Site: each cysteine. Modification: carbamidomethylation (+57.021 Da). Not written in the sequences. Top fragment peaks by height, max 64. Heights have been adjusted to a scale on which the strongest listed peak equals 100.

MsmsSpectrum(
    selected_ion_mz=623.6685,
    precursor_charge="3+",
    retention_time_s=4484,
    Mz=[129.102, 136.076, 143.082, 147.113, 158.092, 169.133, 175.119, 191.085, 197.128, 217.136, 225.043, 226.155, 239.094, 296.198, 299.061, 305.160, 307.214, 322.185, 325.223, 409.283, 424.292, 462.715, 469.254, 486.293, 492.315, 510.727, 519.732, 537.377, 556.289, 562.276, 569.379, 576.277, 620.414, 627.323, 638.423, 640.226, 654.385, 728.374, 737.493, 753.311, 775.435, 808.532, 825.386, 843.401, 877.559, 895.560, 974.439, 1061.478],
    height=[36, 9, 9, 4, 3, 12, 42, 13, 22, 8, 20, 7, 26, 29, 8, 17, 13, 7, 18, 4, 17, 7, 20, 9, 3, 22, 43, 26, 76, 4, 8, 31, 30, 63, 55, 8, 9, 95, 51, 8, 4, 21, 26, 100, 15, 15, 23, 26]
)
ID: KPVVLTVASMDTASFFR
Probability correct: 99%
Precursor mass error: -1.6 ppm
Neutral mass: 1867.984 Da
Residues whose order the peaks leave open: K1-P2
Peak labels: 175.119 [y1 +R]; 322.185 [y2 +F]; 469.254 [y3 +F]; 556.289 [y4 +S]; 627.323 [y5 +A]; 728.374 [y6 +T]; 843.401 [y7 +D]; 974.439 [y8 +M]; 1061.478 [y9 +S]; 226.155 [b2 +KP]; 325.223 [b3 +V]; 424.292 [b4 +V]; 537.377 [b5 +L]; 638.423 [b6 +T]; 737.493 [b7 +V]; 808.532 [b8 +A]; 895.560 [b9 +S]; 158.092 [y1-NH3]; 305.160 [y2-NH3]; 825.386 [y7-H2O]; 307.214 [b3-H2O]; 620.414 [b6-H2O]; 877.559 [b9-H2O]; 169.133 [internal PV-CO]; 197.128 [internal PV]; 296.198 [internal PVV]; 409.283 [internal PVVL]

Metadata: The specimen is from Arabidopsis thaliana. Sample conditions: strain: Col-0; material: roots; treatment: naphthyl acetic acid; dose: 5 µM; time: 3 days after treatment (17 days growth); medium: 0.3x Murashige and Skoog, 1% sucrose, liquid; extract: anti-GFP co-immunoprecipitation of crosslinked microsomes. The peptides come from proteins digested with trypsin. The measurements were made on Q Exactive.